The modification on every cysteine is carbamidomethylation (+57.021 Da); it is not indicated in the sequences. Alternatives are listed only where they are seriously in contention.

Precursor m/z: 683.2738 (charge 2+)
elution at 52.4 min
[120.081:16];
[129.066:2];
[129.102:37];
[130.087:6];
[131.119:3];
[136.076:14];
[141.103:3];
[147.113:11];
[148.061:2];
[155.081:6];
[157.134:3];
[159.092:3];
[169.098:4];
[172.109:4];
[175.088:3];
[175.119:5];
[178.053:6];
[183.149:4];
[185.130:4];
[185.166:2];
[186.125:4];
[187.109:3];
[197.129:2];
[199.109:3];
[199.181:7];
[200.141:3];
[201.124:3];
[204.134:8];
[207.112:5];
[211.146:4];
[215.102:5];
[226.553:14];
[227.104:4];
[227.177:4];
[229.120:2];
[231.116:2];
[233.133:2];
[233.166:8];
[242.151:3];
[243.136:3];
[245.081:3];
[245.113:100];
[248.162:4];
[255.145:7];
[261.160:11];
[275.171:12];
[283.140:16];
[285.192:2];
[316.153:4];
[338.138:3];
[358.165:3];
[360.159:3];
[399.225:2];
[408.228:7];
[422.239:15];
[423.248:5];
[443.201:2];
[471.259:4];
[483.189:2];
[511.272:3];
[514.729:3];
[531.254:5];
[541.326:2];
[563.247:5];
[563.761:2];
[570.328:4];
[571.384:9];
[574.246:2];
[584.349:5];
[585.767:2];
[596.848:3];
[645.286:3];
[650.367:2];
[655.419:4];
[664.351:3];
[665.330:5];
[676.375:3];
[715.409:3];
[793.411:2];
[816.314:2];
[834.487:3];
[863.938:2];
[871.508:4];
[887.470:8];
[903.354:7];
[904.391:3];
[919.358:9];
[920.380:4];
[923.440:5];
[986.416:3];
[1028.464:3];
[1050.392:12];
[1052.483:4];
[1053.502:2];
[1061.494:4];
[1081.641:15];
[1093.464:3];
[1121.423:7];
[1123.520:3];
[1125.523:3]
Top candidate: SFW[+15.9949]HSEEMAPE (0.65); else SFWHSEEM[+15.9949]APE (0.25); else SFWH[+15.9949]SEEMAPE (0.05)
The peaks do not settle the modification site.
Labelled peaks for the first candidate: 148.061 [y1], 245.113 [y2], 316.153 [y3], 574.246 [b4], 919.358 [b7], 1050.392 [b8], 1121.423 [b9], 227.104 [y2-H2O], 207.112 [a2], 120.081 [imm F], 159.092 [imm W]

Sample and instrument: Derived from Fervidobacterium pennivorans DSM 9078. The sample: strain: DSM 9078; genome: CP003260. Peptides were generated by digestion with trypsin. The instrument in this experiment was Orbitrap Exploris 480.